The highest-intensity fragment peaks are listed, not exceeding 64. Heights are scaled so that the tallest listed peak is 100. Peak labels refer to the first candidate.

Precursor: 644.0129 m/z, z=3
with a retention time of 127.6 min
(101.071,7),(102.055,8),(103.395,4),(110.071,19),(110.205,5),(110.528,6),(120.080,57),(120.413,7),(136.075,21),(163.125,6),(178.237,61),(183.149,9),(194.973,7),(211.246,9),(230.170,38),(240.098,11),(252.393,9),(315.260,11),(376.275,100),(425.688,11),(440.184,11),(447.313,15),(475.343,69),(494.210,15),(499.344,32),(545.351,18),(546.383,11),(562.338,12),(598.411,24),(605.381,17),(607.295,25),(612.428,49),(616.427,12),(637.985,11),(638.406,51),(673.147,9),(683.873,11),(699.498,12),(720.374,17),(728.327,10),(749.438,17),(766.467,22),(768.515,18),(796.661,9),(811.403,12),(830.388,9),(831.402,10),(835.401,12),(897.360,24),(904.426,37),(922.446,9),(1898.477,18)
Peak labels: 376.275 = y1, 475.343 = y2, 638.406 = y3, 766.467 = y4, 494.210 = b4, 607.295 = b5, 720.374 = b6, 835.401 = b7, 922.446 = b8, 749.438 = y4-NH3, 904.426 = b8-H2O, 101.071 = imm. Q, 102.055 = imm. E, 110.071 = imm. H, 136.075 = imm. Y, 230.170 = tag ion
Potential peptides:
1) NHQNLLDSLEQYVK(tmt): 99%
Chemical formula: C82[13C]4H137N22[15N]O27 | Theoretical neutral mass: 1929.0159 Da | Share of listed intensity explained: 45% | Bond coverage: 9 of 13 | Protein match: ubiquitinyl hydrolase 1 (USP9X, A0ABI7VT63) | Observed mass: 1929.017 Da

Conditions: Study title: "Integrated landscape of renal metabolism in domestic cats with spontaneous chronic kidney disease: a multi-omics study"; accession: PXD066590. Species: Felis catus. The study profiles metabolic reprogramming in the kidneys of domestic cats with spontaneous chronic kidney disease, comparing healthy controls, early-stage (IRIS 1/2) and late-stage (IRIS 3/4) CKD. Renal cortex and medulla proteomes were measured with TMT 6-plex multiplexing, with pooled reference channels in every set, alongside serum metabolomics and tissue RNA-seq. Experimental condition: material: kidney medulla. Digest: trypsin. The experiment used Orbitrap Fusion Lumos as its mass spectrometer.